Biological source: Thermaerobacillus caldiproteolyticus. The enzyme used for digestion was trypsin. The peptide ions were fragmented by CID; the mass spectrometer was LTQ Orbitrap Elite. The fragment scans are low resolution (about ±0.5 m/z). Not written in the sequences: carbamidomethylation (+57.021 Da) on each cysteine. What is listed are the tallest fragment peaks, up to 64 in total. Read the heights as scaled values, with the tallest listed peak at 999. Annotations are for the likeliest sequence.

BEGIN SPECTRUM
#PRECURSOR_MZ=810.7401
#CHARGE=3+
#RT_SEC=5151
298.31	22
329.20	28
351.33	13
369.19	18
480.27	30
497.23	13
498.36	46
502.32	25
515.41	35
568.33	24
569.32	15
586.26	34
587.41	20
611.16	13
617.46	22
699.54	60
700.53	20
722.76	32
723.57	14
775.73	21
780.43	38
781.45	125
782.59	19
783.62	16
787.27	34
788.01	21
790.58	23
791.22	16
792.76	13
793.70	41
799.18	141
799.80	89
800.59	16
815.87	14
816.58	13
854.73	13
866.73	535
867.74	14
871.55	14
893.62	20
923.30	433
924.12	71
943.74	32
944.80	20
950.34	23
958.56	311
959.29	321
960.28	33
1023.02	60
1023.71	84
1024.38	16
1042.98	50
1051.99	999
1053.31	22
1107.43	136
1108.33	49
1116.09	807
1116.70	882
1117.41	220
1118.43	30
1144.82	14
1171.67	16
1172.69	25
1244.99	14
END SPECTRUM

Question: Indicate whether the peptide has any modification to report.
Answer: No modifications to list.

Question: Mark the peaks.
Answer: 502.32 y4, 617.46 y5 +D, 943.74 y7 +YY, 866.73 y15^2, 923.30 y16^2 +L, 958.56 y17^2 +A, 1023.02 y18^2 +E, 1051.99 y19^2 +G, 1116.09 y20^2 +E, 787.27 y21^3 +Q, 329.20 b3 +AQE, 515.41 b5 +GE, 586.26 b6 +A, 699.54 b7 +L, 1107.43 y20-H2O^2, 781.45 y21-H2O^3, 498.36 b5-NH3, 568.33 b6-H2O, 700.53 b7 isotope, 944.80 y7 isotope

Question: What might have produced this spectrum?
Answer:
  AQEGEALTADSLTSIYYDLNKK (0.99)

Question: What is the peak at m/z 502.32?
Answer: m/z 502.32 is due to y4, that is, the last 4 residues (LNKK), charge 1+.

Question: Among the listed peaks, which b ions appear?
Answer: b3, b5, b6 and b7.

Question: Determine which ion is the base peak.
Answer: Peak at m/z 1051.99, assigned y19^2: the last 19 residues (GEALTADSLTSIYYDLNKK), charge 2+.